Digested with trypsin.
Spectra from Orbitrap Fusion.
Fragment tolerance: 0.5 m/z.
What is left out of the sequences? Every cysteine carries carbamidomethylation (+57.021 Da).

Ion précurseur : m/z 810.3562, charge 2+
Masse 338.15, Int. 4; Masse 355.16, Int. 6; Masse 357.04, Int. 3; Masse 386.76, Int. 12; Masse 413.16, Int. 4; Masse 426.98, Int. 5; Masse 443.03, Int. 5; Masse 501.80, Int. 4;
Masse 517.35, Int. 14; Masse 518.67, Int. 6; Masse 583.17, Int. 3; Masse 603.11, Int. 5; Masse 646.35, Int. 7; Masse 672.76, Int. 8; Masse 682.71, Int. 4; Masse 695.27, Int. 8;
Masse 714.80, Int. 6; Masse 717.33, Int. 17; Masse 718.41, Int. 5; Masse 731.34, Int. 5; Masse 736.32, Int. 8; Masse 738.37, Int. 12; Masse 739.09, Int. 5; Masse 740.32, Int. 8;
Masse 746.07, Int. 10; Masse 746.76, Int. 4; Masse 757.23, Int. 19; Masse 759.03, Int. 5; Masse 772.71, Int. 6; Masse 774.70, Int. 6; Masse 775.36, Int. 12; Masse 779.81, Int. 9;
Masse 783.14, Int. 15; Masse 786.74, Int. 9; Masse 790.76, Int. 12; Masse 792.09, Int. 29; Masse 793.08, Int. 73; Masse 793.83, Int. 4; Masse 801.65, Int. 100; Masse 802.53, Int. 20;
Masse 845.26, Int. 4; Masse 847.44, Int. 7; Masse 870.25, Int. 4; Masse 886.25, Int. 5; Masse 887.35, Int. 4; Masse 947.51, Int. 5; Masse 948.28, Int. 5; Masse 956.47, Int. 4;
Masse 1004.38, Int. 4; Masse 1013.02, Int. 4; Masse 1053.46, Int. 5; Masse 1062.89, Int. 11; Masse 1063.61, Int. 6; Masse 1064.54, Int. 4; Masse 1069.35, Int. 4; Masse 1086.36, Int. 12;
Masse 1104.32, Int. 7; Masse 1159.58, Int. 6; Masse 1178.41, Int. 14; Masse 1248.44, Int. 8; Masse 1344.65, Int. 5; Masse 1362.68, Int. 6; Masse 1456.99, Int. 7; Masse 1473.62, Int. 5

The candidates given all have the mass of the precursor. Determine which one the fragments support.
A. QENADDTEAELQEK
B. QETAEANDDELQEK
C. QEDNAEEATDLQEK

A, i.e. QENADDTEAELQEK.

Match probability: 99%
Assignments: [(801.65, "precursor-H2O++"), (757.23, "b7-NH3"), (717.33, "y6"), (517.35, "y4"), (1086.36, "b10-NH3"), (1248.44, "y11"), (646.35, "y5"), (1362.68, "y12"), (1159.58, "y10-H2O"), (355.16, "b3-NH3"), (947.51, "y8"), (886.25, "b8-NH3"), (718.41, "y6 iso1"), (443.03, "b4")]